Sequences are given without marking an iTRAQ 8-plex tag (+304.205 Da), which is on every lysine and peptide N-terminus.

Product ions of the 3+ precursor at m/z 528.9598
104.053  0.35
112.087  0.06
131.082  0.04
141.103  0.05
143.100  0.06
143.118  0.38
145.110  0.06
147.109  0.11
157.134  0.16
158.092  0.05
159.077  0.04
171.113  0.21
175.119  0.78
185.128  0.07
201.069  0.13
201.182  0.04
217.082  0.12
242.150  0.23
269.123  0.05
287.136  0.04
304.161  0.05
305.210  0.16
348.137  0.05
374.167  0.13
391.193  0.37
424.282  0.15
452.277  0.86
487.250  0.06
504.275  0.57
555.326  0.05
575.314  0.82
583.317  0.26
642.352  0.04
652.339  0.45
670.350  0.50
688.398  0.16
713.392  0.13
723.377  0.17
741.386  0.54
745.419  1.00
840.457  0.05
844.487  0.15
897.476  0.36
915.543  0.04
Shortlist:
  FMSAVGLALSER	secure, 99%
Modifications: only the fixed ones | Calculated mass: 1583.8648 Da | Error: -4.6 ppm | Matched intensity: 94% | Cleavages seen: 11 of 11 | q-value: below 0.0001 | From protein: Hemoglobin, alpha embryonic 5 (A0A3Q1EWQ7) | Location: 130-141 | Taxon: Acanthochromis polyacanthus | Order taken from the database: none
Assignments: y1 at 175.12 | y2 at 304.16 | y3 at 391.19 | y4 at 504.28 | y5 at 575.31 | y6 at 688.40 | y7 at 745.42 | y8 at 844.49 | b1 at 452.28 | b2 at 583.32 | b3 at 670.35 | b4 at 741.39 | b5 at 840.46 | b6 at 897.48 | y1-NH3 at 158.09 | y2-NH3 at 287.14 | y3-NH3 at 374.17 | y4-NH3 at 487.25 | b3-H2O at 652.34 | b4-H2O at 723.38 | a1 at 424.28 | a2 at 555.33 | a3 at 642.35 | a4 at 713.39 | int. SA-CO at 131.08 | int. AV-CO at 143.12 | int. LA-CO at 157.13 | int. SA at 159.08 | int. AV at 171.11 | int. LA at 185.13 | int. SE at 217.08 | int. GLA at 242.15 | M immonium at 104.05 | R-NH3 immonium at 112.09 | intact tag at 305.21

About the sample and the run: The biological source of the sample is Acanthochromis polyacanthus. Sample details: material: whole brain; time: juvenile, 5 weeks old; extract: protein, tryptic peptides, SCX fractionated; mixed channels: control and elevated CO2 (short-term, long-term, inter-generational) for sensitive and tolerant parental phenotypes. enzyme=trypsin. The mass spectrometer used for acquisition was Q Exactive HF.